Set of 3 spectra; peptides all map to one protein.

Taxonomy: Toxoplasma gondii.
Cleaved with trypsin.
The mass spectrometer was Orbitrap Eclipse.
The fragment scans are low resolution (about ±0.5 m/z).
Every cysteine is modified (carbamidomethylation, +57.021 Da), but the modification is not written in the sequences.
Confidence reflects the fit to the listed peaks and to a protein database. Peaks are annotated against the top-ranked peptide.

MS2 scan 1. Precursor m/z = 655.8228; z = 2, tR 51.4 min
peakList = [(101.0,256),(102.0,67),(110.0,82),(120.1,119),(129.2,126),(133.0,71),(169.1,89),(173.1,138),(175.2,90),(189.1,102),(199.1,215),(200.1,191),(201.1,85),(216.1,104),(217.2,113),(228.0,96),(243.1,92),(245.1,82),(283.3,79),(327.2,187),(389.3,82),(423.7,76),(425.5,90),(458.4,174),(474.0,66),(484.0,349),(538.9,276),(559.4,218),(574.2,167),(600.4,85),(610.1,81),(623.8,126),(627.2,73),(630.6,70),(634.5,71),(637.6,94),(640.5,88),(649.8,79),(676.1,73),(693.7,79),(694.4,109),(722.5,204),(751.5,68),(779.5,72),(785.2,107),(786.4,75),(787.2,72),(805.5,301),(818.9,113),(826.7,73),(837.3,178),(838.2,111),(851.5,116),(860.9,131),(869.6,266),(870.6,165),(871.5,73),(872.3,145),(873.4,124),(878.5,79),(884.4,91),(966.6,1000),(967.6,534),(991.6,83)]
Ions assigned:
966.6	y8
967.6	y8 iso1
484.0	y8++
869.6	y7
559.4	y5
199.1	b2-H2O
722.5	y6
327.2	b3-H2O
458.4	y4
870.6	y7 iso1
120.1	F immonium
217.2	b2
175.2	y1
First choice: DTQPFYTPSVR
Assignment confidence: confident, 99%

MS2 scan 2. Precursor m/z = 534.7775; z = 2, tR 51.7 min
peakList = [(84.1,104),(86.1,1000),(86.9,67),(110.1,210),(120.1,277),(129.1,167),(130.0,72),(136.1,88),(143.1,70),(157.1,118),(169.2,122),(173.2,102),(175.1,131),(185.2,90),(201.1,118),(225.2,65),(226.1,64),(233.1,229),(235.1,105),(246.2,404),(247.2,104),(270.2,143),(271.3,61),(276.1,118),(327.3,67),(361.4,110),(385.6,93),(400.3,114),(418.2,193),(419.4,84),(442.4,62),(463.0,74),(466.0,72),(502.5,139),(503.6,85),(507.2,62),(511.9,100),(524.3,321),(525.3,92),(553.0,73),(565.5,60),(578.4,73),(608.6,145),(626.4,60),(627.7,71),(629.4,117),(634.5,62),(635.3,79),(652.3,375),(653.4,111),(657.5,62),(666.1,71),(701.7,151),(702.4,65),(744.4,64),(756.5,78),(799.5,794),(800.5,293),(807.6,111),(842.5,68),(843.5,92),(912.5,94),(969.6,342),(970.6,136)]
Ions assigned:
86.1	L/I immonium
799.5	y6
246.2	y2
652.3	y5
969.6	y8
524.3	y4
800.5	y6 iso1
120.1	F immonium
129.1	a2
270.2	b3
970.6	y8 iso1
175.1	y1
157.1	b2
400.3	y6++ or b4-NH3
653.4	y5 iso1
912.5	y7
525.3	y4 iso1
136.1	Y immonium
635.3	y5-NH3
507.2	y4-NH3
634.5	y5-H2O
First choice: VGIFQYDAR
Assignment confidence: confident, 99%

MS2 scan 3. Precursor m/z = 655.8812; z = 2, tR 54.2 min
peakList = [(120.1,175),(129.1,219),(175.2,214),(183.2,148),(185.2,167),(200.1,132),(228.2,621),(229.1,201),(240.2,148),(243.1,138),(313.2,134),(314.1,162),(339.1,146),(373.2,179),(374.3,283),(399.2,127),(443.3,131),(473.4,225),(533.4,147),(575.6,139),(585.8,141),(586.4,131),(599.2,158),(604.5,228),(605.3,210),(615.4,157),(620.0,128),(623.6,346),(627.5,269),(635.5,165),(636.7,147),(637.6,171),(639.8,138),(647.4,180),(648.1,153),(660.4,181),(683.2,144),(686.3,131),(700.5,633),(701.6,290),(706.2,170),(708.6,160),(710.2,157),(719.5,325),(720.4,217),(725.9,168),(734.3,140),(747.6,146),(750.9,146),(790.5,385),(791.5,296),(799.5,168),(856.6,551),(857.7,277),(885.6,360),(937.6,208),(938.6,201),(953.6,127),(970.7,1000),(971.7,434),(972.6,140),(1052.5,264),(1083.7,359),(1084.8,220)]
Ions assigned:
970.7	y9
700.5	y6
228.2	b3
856.6	y8
971.7	y9 iso1
1083.7	y10
701.6	y6 iso1
374.3	y3
857.7	y8 iso1
627.5	y12++
473.4	y4
1084.8	y10 iso1
129.1	b2
175.2	y1
937.6	b10
799.5	y7
586.4	y5
953.6	y9-NH3
First choice: GAVINGVNLVAQR
Assignment confidence: confident, 99%

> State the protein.
Micronemal protein 15 (MIC15, Q1PA41).